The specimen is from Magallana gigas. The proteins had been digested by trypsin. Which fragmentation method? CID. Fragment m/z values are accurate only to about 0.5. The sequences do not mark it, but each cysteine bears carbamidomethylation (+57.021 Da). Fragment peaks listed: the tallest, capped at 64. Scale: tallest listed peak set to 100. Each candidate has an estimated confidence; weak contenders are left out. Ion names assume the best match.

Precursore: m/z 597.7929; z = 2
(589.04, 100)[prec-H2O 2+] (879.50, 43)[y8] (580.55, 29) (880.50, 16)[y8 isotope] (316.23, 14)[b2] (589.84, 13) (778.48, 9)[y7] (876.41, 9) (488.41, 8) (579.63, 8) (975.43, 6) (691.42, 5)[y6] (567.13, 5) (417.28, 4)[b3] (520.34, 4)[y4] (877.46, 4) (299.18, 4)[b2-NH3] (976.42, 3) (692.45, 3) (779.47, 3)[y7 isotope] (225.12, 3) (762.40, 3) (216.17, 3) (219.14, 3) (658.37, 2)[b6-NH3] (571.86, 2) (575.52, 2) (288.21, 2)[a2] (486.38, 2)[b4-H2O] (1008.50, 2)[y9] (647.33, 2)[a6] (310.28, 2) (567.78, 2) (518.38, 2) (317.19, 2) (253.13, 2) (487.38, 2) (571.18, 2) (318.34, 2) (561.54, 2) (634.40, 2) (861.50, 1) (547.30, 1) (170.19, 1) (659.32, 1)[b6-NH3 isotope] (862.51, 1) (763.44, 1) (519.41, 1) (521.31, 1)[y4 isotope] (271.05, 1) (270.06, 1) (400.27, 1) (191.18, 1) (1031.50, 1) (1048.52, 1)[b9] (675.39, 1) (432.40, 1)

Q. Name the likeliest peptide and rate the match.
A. WETSGNPIYK (near certain)